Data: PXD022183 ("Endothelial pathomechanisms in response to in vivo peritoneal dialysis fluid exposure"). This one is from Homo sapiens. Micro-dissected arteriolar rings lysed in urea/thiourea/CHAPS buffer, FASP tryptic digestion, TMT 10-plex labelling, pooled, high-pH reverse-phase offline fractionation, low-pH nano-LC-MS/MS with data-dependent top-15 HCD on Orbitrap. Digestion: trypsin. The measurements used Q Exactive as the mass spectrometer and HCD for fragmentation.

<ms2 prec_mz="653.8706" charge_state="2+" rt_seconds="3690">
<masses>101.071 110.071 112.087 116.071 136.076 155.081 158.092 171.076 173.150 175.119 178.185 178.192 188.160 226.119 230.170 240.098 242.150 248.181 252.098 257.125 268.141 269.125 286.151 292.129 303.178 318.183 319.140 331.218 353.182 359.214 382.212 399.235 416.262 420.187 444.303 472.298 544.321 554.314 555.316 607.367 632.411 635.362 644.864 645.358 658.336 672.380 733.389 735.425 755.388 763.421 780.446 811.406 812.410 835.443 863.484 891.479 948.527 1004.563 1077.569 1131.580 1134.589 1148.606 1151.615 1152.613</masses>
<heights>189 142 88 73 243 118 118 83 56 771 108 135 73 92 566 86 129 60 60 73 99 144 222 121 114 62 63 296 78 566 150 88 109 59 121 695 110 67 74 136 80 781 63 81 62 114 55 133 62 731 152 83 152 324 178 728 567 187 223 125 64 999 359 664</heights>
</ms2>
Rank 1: (tmt)-ELYQQLQR - very high
Elemental formula: C55[13C]4H96N15[15N]O17
Monoisotopic mass: 1305.7244 Da
Precursor mass error: +1.7 ppm
Intensity explained: 64%
Bonds covered: 7 of 7
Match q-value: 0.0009
Protein's organism: Homo sapiens
Order taken from the database: none
What each peak is: 635.362: b3; 175.119: y1; 763.421: b4; 891.479: b5; 472.298: b2; 948.527: y7; 359.214: b1; 230.170: cleaved tag; 835.443: y6; 331.218: a1; 136.076: immonium Y; 286.151: y2-NH3; 101.071: immonium Q; 1004.563: b6; 863.484: a5; 607.367: a3; 735.425: a4; 242.150: int QL; 292.129: int YQ; 444.303: a2; 158.092: y1-NH3; 672.380: y5; 303.178: y2; 544.321: y4; 416.262: y3; 112.087: immonium R-NH3; 399.235: y3-NH3; 645.358: precursor-NH3^2+; 257.125: int QQ; 644.864: precursor-H2O^2+; 420.187: int YQQ